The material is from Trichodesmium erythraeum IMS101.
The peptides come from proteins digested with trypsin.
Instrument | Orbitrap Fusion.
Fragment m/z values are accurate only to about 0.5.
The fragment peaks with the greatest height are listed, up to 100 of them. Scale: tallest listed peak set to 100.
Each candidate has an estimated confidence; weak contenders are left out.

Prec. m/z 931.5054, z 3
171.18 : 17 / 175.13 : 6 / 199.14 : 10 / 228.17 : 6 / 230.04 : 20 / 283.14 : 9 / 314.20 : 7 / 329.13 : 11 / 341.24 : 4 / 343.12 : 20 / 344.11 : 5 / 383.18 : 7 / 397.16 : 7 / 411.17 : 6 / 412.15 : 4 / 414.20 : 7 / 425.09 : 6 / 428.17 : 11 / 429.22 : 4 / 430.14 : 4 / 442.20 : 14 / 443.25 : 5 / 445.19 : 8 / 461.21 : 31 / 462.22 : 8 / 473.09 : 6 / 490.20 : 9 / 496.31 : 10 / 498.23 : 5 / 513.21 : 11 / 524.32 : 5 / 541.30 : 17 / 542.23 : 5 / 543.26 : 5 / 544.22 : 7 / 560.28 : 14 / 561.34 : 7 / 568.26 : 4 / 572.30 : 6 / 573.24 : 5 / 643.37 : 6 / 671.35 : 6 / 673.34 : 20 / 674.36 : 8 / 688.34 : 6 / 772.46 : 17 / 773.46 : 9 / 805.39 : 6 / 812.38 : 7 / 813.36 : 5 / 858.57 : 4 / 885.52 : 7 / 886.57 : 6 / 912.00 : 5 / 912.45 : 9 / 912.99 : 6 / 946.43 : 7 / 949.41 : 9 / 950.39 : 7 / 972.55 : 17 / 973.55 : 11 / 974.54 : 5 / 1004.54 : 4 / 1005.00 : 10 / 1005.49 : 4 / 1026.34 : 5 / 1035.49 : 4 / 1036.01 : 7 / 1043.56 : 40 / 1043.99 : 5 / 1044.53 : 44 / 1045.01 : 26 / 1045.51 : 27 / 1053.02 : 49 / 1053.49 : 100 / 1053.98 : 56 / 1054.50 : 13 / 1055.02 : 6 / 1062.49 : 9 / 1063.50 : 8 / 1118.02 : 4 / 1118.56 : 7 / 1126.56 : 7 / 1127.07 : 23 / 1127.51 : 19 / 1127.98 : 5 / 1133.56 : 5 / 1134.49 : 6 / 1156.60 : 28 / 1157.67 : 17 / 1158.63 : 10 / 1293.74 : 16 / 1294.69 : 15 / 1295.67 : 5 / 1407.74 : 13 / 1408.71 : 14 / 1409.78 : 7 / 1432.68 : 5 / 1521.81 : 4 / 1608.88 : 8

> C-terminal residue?
Residue: arginine (R).

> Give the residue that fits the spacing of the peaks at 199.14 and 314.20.
Spacing 115.06 -> aspartate (D), residue mass 115.03.

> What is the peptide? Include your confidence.
VVDNLFPGQSQSLNHLASLVLVGQTR
Estimated confidence: near certain
Could also be: none

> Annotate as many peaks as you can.
171.18	a2
175.13	y1
199.14	b2
314.20	b3
411.17	b4-NH3
428.17	b4
429.22	b4 isotope
461.21	y4
462.22	y4 isotope
524.32	b5-NH3
541.30	b5
543.26	y5-NH3
560.28	y5
671.35	b6-NH3
673.34	y6
674.36	y6 isotope
688.34	b6
772.46	y7
773.46	y7 isotope
885.52	y8
912.45	y17^2
972.55	y9
973.55	y9 isotope
1005.00	y19^2
1043.56	y10
1044.53	y20-H2O^2 or y20-NH3^2
1053.49	y20^2
1127.07	y21^2
1156.60	y11
1157.67	y11 isotope
1293.74	y12
1294.69	y12 isotope
1407.74	y13